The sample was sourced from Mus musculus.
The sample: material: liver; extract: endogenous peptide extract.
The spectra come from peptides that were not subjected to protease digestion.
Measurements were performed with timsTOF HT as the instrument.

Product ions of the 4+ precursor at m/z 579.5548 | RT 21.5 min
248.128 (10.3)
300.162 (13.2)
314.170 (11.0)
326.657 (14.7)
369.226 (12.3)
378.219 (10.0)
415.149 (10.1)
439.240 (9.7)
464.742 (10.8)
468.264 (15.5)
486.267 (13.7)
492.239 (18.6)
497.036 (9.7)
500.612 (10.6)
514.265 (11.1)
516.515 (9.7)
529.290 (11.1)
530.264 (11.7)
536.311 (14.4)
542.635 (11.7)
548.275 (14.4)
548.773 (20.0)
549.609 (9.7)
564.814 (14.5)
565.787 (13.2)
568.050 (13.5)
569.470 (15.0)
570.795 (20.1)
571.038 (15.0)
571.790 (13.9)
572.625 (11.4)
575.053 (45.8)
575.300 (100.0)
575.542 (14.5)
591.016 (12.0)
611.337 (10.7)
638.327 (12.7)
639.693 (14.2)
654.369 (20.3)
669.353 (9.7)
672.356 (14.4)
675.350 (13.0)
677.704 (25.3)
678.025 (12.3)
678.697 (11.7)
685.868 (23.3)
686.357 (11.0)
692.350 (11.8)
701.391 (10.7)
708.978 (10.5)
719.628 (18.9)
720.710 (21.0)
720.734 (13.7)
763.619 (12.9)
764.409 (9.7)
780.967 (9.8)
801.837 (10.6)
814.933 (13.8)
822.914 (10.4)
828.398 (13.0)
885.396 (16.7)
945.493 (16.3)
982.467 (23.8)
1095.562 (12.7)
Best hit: QIRQQQYKFLPSELRDEH
Conf.: 90%
PTMs: none
Intensity explained: 41%
Organism: Mus musculus
Residues the ladder does not order: Q1-Q5, Q6-Y7, K8-F9, S12-D16
Fragment ions: {"326.657": "y5-NH3^2+", "464.742": "b7-NH3^2+", "486.267": "internal-SELR", "514.265": "internal-ELRD", "548.275": "y9^2+", "575.053": "parent-H2O^4+", "575.300": "parent-NH3^4+", "654.369": "b5", "677.704": "b16^3+", "685.868": "y11^2+", "720.710": "b17^3+", "764.409": "b6-H2O", "814.933": "b13-H2O^2+", "822.914": "y13-NH3^2+", "885.396": "y7", "945.493": "b7", "982.467": "y8", "1095.562": "y9"}